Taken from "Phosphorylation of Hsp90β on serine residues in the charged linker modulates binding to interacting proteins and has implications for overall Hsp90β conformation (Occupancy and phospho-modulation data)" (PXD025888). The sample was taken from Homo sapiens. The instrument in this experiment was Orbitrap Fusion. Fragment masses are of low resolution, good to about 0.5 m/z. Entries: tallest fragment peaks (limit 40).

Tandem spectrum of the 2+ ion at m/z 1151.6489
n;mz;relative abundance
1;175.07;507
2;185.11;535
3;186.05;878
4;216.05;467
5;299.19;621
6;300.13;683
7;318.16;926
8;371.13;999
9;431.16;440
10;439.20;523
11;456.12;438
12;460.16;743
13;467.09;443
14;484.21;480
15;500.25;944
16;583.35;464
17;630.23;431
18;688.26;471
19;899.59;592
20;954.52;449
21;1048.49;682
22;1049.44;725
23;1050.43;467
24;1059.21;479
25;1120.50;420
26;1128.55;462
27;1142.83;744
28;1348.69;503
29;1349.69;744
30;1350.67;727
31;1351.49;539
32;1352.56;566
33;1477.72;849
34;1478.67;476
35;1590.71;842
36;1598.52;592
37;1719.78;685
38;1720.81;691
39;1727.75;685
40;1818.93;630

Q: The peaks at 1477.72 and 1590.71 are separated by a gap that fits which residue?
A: The difference is 112.99, which corresponds to leucine or isoleucine (L/I), residue mass 113.08.

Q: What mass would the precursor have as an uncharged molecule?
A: It is 2301.283 Da, since (m/z − 1.00728) × 2 gives that value.

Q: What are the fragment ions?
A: y2 +YK(+8) at 318.16 | y3 +L at 431.16 | y8 at 954.52 | y9 +R(+10) at 1120.50 | y11 +TQ at 1349.69 | y12 +Q at 1477.72 | y13 +L at 1590.71 | y14 +E at 1719.78 | y15 +V at 1818.93 | y18(2+) +NAL at 1059.21 | b2 +GQ at 186.05 | b3 +N at 300.13 | b4 +A at 371.13 | b5 +L at 484.21 | b6 +V at 583.35 | b12 at 1348.69 | b5-17 at 467.09 | precursor-18(2+) at 1142.83 | y11 iso1 at 1350.67 | y12 iso1 at 1478.67 | y14 iso1 at 1720.81

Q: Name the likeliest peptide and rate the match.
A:
- GQNALVELQTQR(+10)PIALELYK(+8) 0.99

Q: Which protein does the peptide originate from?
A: HBS1-like protein (HBS1L, Q9Y450), residues 638 to 657.